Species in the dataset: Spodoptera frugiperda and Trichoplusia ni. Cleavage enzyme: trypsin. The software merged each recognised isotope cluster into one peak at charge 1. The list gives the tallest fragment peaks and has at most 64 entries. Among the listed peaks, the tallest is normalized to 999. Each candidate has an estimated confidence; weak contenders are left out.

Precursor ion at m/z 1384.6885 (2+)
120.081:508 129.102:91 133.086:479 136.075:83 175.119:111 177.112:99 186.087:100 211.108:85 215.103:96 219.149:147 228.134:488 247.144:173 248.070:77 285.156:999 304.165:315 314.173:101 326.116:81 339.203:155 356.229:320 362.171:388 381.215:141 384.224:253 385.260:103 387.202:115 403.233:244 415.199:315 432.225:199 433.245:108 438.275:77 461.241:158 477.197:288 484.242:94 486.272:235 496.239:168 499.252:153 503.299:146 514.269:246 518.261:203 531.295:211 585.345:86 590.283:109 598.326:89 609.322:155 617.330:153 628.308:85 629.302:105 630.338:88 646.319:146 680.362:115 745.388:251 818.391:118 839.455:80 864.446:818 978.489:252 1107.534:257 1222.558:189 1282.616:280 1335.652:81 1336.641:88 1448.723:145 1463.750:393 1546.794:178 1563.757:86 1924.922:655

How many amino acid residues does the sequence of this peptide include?
Its length is 25 residues.

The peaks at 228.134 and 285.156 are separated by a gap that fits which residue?
Delta = 57.022; match: glycine (G) (residue mass 57.021).

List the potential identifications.
VQGVFVDVPTYDILDENPSALDSFK [0.95]; or VQGVFDVVPTYDILDENPSALDSFK [0.05]
The order of two neighbouring residues is in doubt.

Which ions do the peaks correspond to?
{"b3": 285.156, "y8": 864.446, "y17": 1924.922, "F immonium": 120.081, "b2": 228.134, "FVD internal": 362.171, "a4": 356.229, "GVF internal": 304.165, "PTYD internal": 477.197, "y10": 1107.534, "b4": 384.224, "y9": 978.489, "b7": 745.388, "b5-NH3": 514.269, "GVFV internal": 403.233, "b5": 531.295, "QGVF internal": 432.225, "y11": 1222.558, "VF internal": 247.144, "y4": 496.239, "VFVD internal": 461.241, "y5": 609.322, "VF-CO internal": 219.149, "a5": 503.299, "y13": 1448.723, "y3": 381.215, "y6": 680.362, "PTYDI internal": 590.283, "VDV internal": 314.173, "QG internal": 186.087, "VD internal": 215.103, "PSALD internal": 484.242, "y1-H2O": 129.102, "y14": 1563.757, "b2-NH3": 211.108, "Y immonium": 136.075, "y12": 1335.652}

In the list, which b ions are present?
b2, b3, b4, b5 and b7.

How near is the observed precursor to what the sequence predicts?
Calculation gives m/z 1384.6869, hence an error of +1.2 ppm.